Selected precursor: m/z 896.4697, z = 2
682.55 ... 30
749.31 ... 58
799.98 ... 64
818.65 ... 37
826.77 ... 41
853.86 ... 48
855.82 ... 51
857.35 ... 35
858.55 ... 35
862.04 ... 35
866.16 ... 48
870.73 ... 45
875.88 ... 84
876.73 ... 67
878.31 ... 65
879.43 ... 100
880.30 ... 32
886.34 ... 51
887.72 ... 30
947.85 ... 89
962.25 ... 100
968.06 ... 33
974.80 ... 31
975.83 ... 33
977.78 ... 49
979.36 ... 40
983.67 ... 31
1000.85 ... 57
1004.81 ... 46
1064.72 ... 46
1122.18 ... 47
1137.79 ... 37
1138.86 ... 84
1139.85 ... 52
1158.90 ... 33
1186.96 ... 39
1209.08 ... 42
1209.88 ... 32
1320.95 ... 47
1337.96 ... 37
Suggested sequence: VATALQAYYEGFLAFK
Chance of being right: 0.90
Chemical formula: C87H126N18O23
Precursor error: +0.3 ppm
Share of listed intensity explained: 5%
Backbone bonds with an ion: 2 of 15
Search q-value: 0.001
Observed mass: 1790.925 Da
Stretches of unproven order: V1-A7, Y8-E10, G11-K16
Peak labels: {"1137.79": "y9", "682.55": "y6", "887.72": "precursor-H2O²⁺"}

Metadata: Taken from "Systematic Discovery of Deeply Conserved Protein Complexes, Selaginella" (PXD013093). The sample comes from Selaginella moellendorffii. Sample conditions: run type: fraction series; material: green tissue; extract: native protein extract, size exclusion chromatography; fraction: SEC fraction 40. Digestion protease: trypsin. Instrument for these spectra: Orbitrap Fusion Lumos. Expect fragment mass errors of up to 0.5 m/z.